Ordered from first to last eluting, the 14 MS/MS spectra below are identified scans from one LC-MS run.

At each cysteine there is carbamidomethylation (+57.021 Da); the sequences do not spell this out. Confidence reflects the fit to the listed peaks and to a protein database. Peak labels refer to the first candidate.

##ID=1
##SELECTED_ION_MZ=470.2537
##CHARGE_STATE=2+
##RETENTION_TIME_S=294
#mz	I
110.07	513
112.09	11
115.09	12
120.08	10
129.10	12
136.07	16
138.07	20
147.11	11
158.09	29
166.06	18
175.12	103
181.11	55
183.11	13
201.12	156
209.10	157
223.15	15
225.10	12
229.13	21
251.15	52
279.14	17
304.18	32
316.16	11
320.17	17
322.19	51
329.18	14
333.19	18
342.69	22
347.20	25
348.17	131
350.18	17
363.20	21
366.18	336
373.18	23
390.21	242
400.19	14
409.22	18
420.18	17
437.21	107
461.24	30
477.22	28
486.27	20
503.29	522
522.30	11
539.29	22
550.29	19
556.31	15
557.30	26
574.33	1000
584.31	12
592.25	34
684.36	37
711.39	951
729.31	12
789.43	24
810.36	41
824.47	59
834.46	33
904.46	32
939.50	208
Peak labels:
175.12	y1
333.19	y3
503.29	y5
574.33	y6
366.18	b5
437.21	b6
158.09	y1-NH3
229.13	y2-NH3
316.16	y3-NH3
486.27	y5-NH3
556.31	y6-H2O
557.30	y6-NH3
348.17	b5-H2O
409.22	a6
461.24	precursor-H2O++
939.50	precursor
329.18	internal AVAS
112.09	imm(R-NH3)
Proposed peptide: GGPGPAVASAR - 90%
Backbone bonds with an ion: 4 of 10

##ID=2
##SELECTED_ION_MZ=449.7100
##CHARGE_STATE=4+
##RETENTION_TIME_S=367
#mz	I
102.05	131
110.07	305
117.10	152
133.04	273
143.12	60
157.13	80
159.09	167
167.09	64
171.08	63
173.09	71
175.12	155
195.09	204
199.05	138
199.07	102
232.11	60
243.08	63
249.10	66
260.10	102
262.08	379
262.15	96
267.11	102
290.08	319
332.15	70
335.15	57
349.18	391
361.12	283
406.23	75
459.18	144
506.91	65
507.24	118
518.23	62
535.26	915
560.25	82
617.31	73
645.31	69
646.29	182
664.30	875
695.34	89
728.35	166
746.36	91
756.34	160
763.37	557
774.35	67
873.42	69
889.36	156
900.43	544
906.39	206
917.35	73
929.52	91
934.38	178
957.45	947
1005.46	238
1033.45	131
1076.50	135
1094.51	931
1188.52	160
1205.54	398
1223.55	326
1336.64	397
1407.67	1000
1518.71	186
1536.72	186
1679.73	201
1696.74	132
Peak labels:
175.12	y1
262.15	y2
349.18	y3
535.26	y4
664.30	y5
763.37	y6
900.43	y7
957.45	y8
1094.51	y9
1223.55	y10
1336.64	y11
1407.67	y12
1536.72	y13
1696.74	y14
260.10	b2
1033.45	b9
332.15	y3-NH3
518.23	y4-NH3
646.29	y5-H2O
1076.50	y9-H2O
1205.54	y10-H2O
695.34	y12-H2O++
1518.71	y13-H2O
1679.73	y14-NH3
232.11	a2
1005.46	a9
167.09	internal HG-CO
195.09	internal HG
249.10	internal EH-H2O
262.08	internal CE-CO
267.11	internal EH
290.08	internal CE
361.12	internal CEA
102.05	imm(E)
110.07	imm(H)
133.04	imm(C(cam))
159.09	imm(W)
Proposed peptide: VCEALEHGHVEWSSR - 99%
Backbone bonds with an ion: 14 of 14

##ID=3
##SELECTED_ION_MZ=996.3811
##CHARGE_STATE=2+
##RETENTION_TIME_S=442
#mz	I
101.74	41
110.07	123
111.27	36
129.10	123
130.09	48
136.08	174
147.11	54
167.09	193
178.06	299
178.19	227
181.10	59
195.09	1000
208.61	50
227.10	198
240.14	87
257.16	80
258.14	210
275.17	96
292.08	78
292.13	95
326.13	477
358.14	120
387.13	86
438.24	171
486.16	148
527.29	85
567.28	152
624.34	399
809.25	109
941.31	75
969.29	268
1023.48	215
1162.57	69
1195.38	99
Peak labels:
147.11	y1
275.17	y2
438.24	y3
567.28	y4
1023.48	y8
195.09	b2
326.13	b3
486.16	b4
809.25	b6
969.29	b7
1195.38	b9
129.10	y1-H2O
130.09	y1-NH3
257.16	y2-H2O
258.14	y2-NH3
167.09	a2
227.10	internal PE
292.08	internal MC
292.13	internal YQ
358.14	internal PEM
387.13	internal CPE
110.07	imm(H)
136.08	imm(Y)
Proposed peptide: GHMCYCCPEMVEYQK - 99%
Backbone bonds with an ion: 10 of 14

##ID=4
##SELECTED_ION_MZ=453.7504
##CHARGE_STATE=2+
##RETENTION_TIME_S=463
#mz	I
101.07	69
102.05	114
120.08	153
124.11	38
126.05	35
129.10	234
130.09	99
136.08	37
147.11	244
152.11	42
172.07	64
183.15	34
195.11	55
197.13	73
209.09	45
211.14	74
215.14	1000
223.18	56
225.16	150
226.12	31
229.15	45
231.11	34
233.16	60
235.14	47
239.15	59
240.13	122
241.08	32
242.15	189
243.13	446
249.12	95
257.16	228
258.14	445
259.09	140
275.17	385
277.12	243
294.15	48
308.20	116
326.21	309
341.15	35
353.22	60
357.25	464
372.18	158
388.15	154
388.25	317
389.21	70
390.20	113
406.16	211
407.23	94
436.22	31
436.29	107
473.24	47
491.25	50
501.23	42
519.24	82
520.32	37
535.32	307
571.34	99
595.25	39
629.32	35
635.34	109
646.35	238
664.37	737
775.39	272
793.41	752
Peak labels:
147.11	y1
275.17	y2
388.25	y3
535.32	y4
664.37	y5
793.41	y6
243.13	b2
519.24	b4
129.10	y1-H2O
130.09	y1-NH3
257.16	y2-H2O
258.14	y2-NH3
646.35	y5-H2O
775.39	y6-H2O
501.23	b4-H2O
215.14	a2
491.25	a4
242.15	internal LQ
249.12	internal EF-CO
277.12	internal EF
388.15	internal EEF-H2O
390.20	internal EFL
406.16	internal EEF
101.07	imm(Q)
102.05	imm(E)
120.08	imm(F)
Proposed peptide: LEEFLQK - 85%; IEEFIQK - 15%
Leucine and isoleucine cannot be told apart here.
Backbone bonds with an ion: 6 of 6

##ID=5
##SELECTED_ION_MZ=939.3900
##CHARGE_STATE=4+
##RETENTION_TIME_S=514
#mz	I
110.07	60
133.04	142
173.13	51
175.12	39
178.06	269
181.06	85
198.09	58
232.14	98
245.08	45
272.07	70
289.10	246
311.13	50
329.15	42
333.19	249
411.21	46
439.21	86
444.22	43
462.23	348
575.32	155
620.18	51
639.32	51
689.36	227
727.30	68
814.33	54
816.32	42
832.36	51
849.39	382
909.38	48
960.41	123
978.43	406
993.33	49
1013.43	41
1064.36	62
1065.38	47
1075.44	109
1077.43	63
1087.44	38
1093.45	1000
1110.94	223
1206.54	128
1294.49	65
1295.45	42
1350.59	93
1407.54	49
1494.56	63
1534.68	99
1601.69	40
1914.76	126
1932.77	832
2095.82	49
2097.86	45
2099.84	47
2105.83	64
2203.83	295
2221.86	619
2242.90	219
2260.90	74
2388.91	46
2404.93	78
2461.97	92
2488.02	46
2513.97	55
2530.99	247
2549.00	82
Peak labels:
175.12	y1
232.14	y2
333.19	y3
462.23	y4
575.32	y5
689.36	y6
849.39	y7
978.43	y8
1093.45	y9
1206.54	y10
1350.59	y12
1534.68	y14
1077.43	y19++
289.10	b2
727.30	b6
814.33	b7
1601.69	b14
2105.83	b18
1110.94	b19++
2404.93	b21
2461.97	b22
2549.00	b23
444.22	y4-H2O
832.36	y7-NH3
960.41	y8-H2O
1075.44	y9-H2O
272.07	b2-NH3
2203.83	b19-NH3
2530.99	b23-H2O
133.04	a1
245.08	internal DE
329.15	internal PSGS
439.21	internal PGFH
620.18	internal PCSCD
639.32	internal PGFHSL
110.07	imm(H)
Proposed peptide: CQPGFHSLTEAGCRPCSCDPSGSIDECNIETGR - 99%
Backbone bonds with an ion: 18 of 32

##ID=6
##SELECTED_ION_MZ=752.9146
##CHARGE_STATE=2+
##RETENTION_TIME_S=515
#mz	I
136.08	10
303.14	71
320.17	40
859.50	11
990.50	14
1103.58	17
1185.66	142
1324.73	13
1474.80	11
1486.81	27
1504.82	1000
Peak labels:
859.50	y9
1185.66	y13
320.17	b2
990.50	b10
1103.58	b11
1324.73	y14-NH3
303.14	b2-NH3
1504.82	precursor
136.08	imm(Y)
Proposed peptide: YRPASASVSALIGGR - 90%
Backbone bonds with an ion: 4 of 14

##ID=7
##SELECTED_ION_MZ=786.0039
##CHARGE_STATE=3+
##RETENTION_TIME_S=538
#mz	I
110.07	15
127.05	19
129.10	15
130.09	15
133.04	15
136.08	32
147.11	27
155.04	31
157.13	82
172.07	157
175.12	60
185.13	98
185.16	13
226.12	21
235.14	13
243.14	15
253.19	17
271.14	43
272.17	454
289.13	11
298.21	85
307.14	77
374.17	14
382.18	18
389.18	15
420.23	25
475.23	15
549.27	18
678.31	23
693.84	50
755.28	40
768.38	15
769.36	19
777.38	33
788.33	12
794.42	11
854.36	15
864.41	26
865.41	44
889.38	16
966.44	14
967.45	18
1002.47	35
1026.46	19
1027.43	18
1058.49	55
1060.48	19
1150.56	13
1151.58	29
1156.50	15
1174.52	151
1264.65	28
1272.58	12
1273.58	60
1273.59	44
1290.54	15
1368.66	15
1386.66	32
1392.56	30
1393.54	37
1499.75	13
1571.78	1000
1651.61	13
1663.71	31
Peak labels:
175.12	y1
272.17	y2
788.33	y7
889.38	y8
1290.54	y11
1663.71	y14
172.07	b2
271.14	b3
155.04	b2-NH3
243.14	a3
374.17	internal PFE
110.07	imm(H)
133.04	imm(C(cam))
136.08	imm(Y)
Proposed peptide: GNVYGSDPFETYHTGCSPDPR - 90%
Backbone bonds with an ion: 8 of 20

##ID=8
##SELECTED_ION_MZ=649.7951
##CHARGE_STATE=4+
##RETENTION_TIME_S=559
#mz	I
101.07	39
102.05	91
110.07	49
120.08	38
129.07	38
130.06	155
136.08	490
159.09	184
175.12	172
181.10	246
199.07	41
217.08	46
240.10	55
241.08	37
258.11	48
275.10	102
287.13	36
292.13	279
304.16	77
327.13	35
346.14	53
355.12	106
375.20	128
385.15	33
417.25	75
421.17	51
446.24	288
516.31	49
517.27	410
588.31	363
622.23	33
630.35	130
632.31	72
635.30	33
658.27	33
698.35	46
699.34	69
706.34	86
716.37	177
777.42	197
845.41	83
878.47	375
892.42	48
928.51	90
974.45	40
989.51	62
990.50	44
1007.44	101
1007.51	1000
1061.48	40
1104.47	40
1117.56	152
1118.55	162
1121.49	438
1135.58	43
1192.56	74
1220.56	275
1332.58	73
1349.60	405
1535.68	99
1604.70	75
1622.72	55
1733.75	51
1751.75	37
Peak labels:
175.12	y1
304.16	y2
375.20	y3
446.24	y4
517.27	y5
588.31	y6
716.37	y7
845.41	y8
974.45	y9
1061.48	y10
635.30	b5
706.34	b6
892.42	b7
1007.44	b8
1121.49	b9
1220.56	b10
1349.60	b11
1535.68	b12
1622.72	b13
1751.75	b14
287.13	y2-NH3
698.35	y7-H2O
699.34	y7-NH3
1104.47	b9-NH3
1332.58	b11-NH3
1604.70	b13-H2O
1733.75	b14-H2O
1192.56	a10
199.07	internal SE-H2O
217.08	internal SE
240.10	internal EQ-H2O
258.11	internal EQ
101.07	imm(Q)
102.05	imm(E)
110.07	imm(H)
120.08	imm(F)
159.09	imm(W)
Proposed peptide: VFHHNAWDNVEWSEEQAAAAER - 99%
Backbone bonds with an ion: 17 of 21

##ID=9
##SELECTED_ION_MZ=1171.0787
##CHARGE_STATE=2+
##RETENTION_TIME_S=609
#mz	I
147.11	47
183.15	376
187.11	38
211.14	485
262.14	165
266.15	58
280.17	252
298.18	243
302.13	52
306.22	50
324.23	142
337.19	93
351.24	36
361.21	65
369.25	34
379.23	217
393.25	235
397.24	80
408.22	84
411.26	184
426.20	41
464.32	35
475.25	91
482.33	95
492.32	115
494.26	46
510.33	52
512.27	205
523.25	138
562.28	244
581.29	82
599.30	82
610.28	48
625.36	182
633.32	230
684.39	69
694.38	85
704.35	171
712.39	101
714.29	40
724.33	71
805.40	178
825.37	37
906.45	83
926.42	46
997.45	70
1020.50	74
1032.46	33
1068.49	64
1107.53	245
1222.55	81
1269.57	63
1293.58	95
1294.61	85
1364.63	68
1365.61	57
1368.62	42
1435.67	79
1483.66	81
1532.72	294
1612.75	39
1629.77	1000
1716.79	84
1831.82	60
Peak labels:
147.11	y1
262.14	y2
361.21	y3
475.25	y4
562.28	y5
633.32	y6
704.35	y7
805.40	y8
906.45	y9
1020.50	y10
1107.53	y11
1222.55	y12
1293.58	y13
1364.63	y14
1435.67	y15
1532.72	y16
1629.77	y17
1716.79	y18
1831.82	y19
211.14	b2
324.23	b3
411.26	b4
510.33	b5
625.36	b6
712.39	b7
1612.75	y17-NH3
306.22	b3-H2O
393.25	b4-H2O
492.32	b5-H2O
694.38	b7-H2O
183.15	a2
482.33	a5
684.39	a7
187.11	internal SV
266.15	internal PPA
280.17	internal PIS-H2O
298.18	internal PIS
302.13	internal SVD
337.19	internal PPAA
397.24	internal PISV
408.22	internal PPAAA
426.20	internal PAAAD
512.27	internal PISVD
523.25	internal PPAAAD
599.30	internal PISVDS
Proposed peptide: LPISVDSPPAAADSNTTAASNVDK - 99%
Backbone bonds with an ion: 22 of 23

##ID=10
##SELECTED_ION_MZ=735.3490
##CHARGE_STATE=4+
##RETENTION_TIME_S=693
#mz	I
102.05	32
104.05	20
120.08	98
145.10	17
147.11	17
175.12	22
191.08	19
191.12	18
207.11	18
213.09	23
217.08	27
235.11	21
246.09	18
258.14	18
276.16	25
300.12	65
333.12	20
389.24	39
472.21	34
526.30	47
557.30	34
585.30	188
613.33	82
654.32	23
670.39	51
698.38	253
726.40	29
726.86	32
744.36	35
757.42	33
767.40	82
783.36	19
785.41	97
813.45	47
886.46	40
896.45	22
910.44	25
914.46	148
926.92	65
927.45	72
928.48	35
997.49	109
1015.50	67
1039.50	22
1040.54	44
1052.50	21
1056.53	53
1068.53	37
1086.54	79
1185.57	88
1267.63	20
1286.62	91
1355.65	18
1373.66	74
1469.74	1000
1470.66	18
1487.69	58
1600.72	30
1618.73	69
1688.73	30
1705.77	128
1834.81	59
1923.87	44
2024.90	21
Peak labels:
147.11	y1
276.16	y2
389.24	y3
526.30	y4
613.33	y5
813.45	y7
1056.53	y9
1185.57	y10
1286.62	y11
1373.66	y12
1487.69	y13
744.36	y13++
1618.73	y14
1705.77	y15
926.92	y16++
1923.87	y17
472.21	b4
585.30	b5
698.38	b6
785.41	b7
914.46	b8
1015.50	b9
1086.54	b10
258.14	y2-H2O
1039.50	y9-NH3
1355.65	y12-H2O
1470.66	y13-NH3
1600.72	y14-H2O
1688.73	y15-NH3
1834.81	y16-H2O
767.40	b7-H2O
896.45	b8-H2O
997.49	b9-H2O
1068.53	b10-H2O
102.05	a1
557.30	a5
670.39	a6
757.42	a7
886.46	a8
207.11	internal FS-CO
217.08	internal SE
235.11	internal FS
246.09	internal MN
333.12	internal SMN
104.05	imm(M)
120.08	imm(F)
Proposed peptide: ERDALLSETAFSMNSTEENSLSHLEK - 98%
Backbone bonds with an ion: 20 of 25

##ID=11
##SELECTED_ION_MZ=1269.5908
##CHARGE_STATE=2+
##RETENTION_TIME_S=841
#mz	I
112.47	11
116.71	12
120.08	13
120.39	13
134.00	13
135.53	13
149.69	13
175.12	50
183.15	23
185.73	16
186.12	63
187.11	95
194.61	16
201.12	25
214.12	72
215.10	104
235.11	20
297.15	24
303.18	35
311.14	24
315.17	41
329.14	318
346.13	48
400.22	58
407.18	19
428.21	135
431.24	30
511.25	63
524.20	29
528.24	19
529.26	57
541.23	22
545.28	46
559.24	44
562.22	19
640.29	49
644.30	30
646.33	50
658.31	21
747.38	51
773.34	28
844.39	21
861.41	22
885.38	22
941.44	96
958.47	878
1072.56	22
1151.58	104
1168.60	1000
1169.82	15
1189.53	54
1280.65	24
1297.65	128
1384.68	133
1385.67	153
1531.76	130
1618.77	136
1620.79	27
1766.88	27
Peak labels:
175.12	y1
303.18	y2
431.24	y3
545.28	y4
646.33	y5
747.38	y6
861.41	y7
958.47	y8
1168.60	y10
1297.65	y11
1384.68	y12
1531.76	y13
1618.77	y14
215.10	b2
329.14	b3
428.21	b4
529.26	b5
658.31	b6
773.34	b7
528.24	y4-NH3
844.39	y7-NH3
941.44	y8-NH3
1151.58	y10-NH3
311.14	b3-H2O
511.25	b5-H2O
640.29	b6-H2O
187.11	a2
400.22	a4
186.12	internal VN-CO
201.12	internal VT
214.12	internal VN
235.11	internal FS
297.15	internal NVT-H2O
315.17	internal NVT
346.13	internal TED
120.08	imm(F)
Proposed peptide: DVNVTEDFSFSEPLPNTTNQQR - 99%
Backbone bonds with an ion: 19 of 21

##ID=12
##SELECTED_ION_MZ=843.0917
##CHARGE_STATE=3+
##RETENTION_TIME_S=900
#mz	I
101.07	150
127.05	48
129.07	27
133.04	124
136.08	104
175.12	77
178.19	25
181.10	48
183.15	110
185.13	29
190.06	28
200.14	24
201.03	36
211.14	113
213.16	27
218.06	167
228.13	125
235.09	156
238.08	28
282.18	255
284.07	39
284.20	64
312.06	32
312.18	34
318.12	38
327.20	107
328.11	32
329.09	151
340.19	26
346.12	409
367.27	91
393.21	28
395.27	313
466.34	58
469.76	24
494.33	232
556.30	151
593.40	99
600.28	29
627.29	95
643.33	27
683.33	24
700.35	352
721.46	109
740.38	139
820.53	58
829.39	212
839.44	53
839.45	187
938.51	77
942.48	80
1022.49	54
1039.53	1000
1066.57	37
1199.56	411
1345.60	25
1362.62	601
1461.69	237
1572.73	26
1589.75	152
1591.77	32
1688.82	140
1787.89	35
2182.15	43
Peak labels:
175.12	y1
312.18	y2
556.30	y4
643.33	y5
700.35	y6
829.39	y7
942.48	y8
1039.53	y9
1199.56	y10
600.28	y10++
1362.62	y11
1461.69	y12
1589.75	y13
1688.82	y14
1787.89	y15
2182.15	y19
218.06	b2
346.12	b3
627.29	b6
740.38	b7
839.45	b8
938.51	b9
1066.57	b10
683.33	y6-NH3
1022.49	y9-NH3
1345.60	y11-NH3
1572.73	y13-NH3
328.11	b3-H2O
329.09	b3-NH3
133.04	a1
190.06	a2
318.12	a3
183.15	internal PL-CO
185.13	internal LA
200.14	internal VQ-CO
211.14	internal PL
213.16	internal LV
228.13	internal VQ
282.18	internal PLA
284.20	internal ALV
327.20	internal VVQ
340.19	internal PLE
395.27	internal PLAL
494.33	internal PLALV
593.40	internal PLALVV
101.07	imm(Q)
136.08	imm(Y)
Proposed peptide: CGQPLALVVQVYCPLEGSPFHR - 99%
Backbone bonds with an ion: 17 of 21

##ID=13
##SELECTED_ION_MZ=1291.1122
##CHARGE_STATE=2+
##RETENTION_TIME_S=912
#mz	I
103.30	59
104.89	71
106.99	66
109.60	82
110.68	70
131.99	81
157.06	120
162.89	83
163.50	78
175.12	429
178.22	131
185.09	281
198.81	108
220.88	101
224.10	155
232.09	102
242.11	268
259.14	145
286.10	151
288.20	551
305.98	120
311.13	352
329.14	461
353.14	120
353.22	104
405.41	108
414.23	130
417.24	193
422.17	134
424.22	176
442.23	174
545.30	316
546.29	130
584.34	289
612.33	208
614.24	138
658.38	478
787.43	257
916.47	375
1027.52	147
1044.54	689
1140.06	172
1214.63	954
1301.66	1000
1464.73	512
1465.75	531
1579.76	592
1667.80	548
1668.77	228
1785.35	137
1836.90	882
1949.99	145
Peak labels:
175.12	y1
288.20	y2
417.24	y3
545.30	y4
658.38	y5
787.43	y6
916.47	y7
1044.54	y8
1214.63	y10
1301.66	y11
1464.73	y12
1579.76	y13
1836.90	y16
1949.99	y17
157.06	b2-H2O
286.10	b3-H2O
614.24	b7-H2O
185.09	internal PS
224.10	internal PSG-H2O
232.09	internal SGS
242.11	internal PSG
329.14	internal PSGS
442.23	internal PSGSL
Proposed peptide: SSEPSGSLGLSDYSGLQEELQELR - 99%
Backbone bonds with an ion: 14 of 23

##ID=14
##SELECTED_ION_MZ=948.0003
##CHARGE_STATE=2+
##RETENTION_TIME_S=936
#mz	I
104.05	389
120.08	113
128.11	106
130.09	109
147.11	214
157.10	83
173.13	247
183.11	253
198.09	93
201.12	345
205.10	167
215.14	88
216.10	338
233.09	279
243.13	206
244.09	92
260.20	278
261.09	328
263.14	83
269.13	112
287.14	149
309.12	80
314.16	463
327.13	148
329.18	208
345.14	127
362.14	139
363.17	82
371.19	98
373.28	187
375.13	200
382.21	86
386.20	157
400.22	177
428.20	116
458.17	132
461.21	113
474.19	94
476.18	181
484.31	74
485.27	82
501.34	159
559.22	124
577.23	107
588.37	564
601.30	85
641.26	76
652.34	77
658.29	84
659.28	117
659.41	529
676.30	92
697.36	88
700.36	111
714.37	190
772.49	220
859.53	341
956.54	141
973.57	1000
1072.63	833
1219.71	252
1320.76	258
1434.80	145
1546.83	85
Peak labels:
147.11	y1
260.20	y2
373.28	y3
501.34	y4
588.37	y5
659.41	y6
772.49	y7
859.53	y8
973.57	y9
1072.63	y10
1219.71	y11
1320.76	y12
1434.80	y13
201.12	b2
461.21	b4
676.30	b6
130.09	y1-NH3
484.31	y4-NH3
956.54	y9-NH3
1546.83	y14-NH3
183.11	b2-H2O
314.16	b3-H2O
658.29	b6-H2O
173.13	a2
198.09	internal NT-H2O
205.10	internal TM-CO
216.10	internal NT
233.09	internal TM
244.09	internal EN
261.09	internal ME
287.14	internal ASQ
329.18	internal SQI
362.14	internal TME
363.17	internal NTF
375.13	internal MEN
386.20	internal NSLA
400.22	internal LASQ
476.18	internal TMEN
104.05	imm(M)
120.08	imm(F)
Proposed peptide: VTMENTFVNSLASQIIK - 99%
Backbone bonds with an ion: 14 of 16

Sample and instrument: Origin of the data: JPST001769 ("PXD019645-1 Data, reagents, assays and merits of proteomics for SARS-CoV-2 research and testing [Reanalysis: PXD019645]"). Digestion: trypsin. The spectra were recorded on Orbitrap Fusion Lumos.